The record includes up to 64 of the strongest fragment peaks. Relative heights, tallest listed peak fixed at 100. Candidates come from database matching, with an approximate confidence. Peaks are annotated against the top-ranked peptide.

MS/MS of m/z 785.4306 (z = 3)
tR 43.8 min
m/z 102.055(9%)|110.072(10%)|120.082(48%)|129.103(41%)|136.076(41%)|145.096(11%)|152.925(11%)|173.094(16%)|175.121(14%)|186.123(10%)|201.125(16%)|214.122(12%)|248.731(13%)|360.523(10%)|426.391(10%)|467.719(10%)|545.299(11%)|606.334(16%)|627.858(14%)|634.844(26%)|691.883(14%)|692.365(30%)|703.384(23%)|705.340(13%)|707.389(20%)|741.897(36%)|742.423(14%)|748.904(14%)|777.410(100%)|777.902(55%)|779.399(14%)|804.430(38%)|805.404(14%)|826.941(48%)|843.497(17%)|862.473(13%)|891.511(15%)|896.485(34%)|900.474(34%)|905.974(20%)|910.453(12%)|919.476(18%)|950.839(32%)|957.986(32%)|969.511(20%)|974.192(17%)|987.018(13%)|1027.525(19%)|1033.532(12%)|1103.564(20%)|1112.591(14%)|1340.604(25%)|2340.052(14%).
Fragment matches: y_1 +R = 175.121, y_6 = 606.334, y_7 +T = 707.389, y_9 +LA = 891.511, y_16^2 = 826.941, y_17^2 +A = 862.473, b_4^2 = 201.125, immonium E = 102.055, immonium F = 120.082
Sequences that fit:
1. SKGKETALTAETFVLATGGFLGR, probability 90%
Calculated mass: 2353.2642 Da
Matched intensity: 17%
Cleavages seen: 7 of 22
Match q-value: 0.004
Protein match: Glycerol-3-phosphate dehydrogenase (DEACI_1302, A0A8S0W7E1)
Location: 279-301
Stretches of unproven order: S1-K4, E5-T6, L8-V14, L15-A16, G18-G22

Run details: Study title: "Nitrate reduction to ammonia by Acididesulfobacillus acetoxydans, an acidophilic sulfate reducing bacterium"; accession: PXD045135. Organism: Acididesulfobacillus acetoxydans. Enzyme used for proteolysis: trypsin. The instrument was Orbitrap Exploris 480, and the fragmentation method was HCD.